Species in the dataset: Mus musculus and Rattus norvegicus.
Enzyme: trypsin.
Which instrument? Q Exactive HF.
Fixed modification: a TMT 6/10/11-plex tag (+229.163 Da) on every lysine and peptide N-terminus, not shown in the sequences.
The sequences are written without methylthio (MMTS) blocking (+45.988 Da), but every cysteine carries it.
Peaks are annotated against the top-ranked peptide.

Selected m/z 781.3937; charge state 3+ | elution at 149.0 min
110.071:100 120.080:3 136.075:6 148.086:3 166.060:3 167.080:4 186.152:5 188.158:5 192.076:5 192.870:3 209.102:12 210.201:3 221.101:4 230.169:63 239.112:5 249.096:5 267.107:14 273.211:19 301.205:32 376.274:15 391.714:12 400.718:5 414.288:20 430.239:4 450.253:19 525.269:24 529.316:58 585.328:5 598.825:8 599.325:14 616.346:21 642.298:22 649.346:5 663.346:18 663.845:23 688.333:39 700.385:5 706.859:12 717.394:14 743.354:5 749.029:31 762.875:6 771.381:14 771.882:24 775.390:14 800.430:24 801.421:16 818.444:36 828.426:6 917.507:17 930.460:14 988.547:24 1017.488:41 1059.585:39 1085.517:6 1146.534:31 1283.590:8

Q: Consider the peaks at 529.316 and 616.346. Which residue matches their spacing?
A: The spacing comes out at 87.030. That corresponds to serine (S), residue mass 87.032.

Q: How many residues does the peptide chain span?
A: 17 amino acid residues.

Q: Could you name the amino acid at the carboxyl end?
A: Lysine [K].

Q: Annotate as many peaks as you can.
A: y1 at 376.274, y2 at 525.269, y3 at 688.333, y4 at 801.421, y5 at 930.460, y6 at 1017.488, y7 at 1146.534, y8 at 1283.590, y8++ at 642.298, y11++ at 762.875, b1 at 301.205, b2 at 414.288, b3 at 529.316, b4 at 616.346, b5 at 717.394, b6 at 818.444, b7 at 917.507, b8 at 988.547, b9 at 1059.585, b10++ at 598.825, b11++ at 663.346, b12++ at 706.859, b13++ at 771.381, b6-H2O at 800.430, a1 at 273.211, parent-H2O+++ at 775.390, internal AH at 209.102, internal HE-CO at 239.112, internal HE-H2O at 249.096, internal HE at 267.107, imm. H at 110.071, imm. Y at 136.075, cleaved tag at 230.169, b11++ isotope at 663.845, b13++ isotope at 771.882

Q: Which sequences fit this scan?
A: ALDSTTVAAHESEIYCK - secure

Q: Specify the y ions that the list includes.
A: y1, y2, y3, y4, y5, y6, y7, y8 and y11.

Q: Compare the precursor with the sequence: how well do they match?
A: The calculated m/z equals 781.3973; accordingly, the error equals -4.6 ppm.

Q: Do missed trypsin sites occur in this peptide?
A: No.

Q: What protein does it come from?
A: Cysteine and glycine-rich protein 3 (Csrp3, P50462, Mus musculus), residues 43 to 59; the same sequence is also encoded elsewhere (other genes: 1).